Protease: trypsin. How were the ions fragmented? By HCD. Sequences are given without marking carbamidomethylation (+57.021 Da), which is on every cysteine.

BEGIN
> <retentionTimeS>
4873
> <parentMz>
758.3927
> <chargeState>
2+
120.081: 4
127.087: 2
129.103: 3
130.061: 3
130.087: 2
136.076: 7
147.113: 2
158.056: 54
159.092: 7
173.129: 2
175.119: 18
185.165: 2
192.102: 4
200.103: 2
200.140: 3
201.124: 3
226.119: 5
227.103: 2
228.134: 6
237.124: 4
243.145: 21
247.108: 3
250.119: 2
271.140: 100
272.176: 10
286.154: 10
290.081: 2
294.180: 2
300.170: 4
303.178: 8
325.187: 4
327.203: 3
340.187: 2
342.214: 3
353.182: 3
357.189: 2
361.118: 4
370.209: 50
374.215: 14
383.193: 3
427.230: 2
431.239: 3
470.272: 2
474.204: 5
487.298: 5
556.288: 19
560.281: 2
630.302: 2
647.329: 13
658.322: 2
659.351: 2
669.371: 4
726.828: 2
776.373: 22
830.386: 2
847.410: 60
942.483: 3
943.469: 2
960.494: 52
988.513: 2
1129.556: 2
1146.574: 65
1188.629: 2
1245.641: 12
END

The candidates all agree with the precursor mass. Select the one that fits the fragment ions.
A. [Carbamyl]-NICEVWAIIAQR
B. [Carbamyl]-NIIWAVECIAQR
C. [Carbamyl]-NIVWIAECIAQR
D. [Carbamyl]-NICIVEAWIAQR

The answer is C. Matched b and y ions: 7 for A, 9 for B, 15 for C and 7 for D.

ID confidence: near certain
Ions assigned: a1 (130.061), b1 (158.056), imm. W (159.092), y1 (175.119), internal AQ (200.103), a2 (243.145), b2 (271.140), internal WI-CO (272.176), y2-NH3 (286.154), internal EC (290.081), internal WI (300.170), y2 (303.178), a3 (342.214), b3-NH3 (353.182), y3-NH3 (357.189), internal AEC (361.118), b3 (370.209), y3 (374.215), y4-NH3 (470.272), internal IAEC (474.204), y4 (487.298), b4 (556.288), y5-NH3 (630.302), y5 (647.329), b5 (669.371), y6 (776.373), y7-NH3 (830.386), y7 (847.410), y8-H2O (942.483), y8-NH3 (943.469), y8 (960.494), y9-NH3 (1129.556), y9 (1146.574), y10 (1245.641)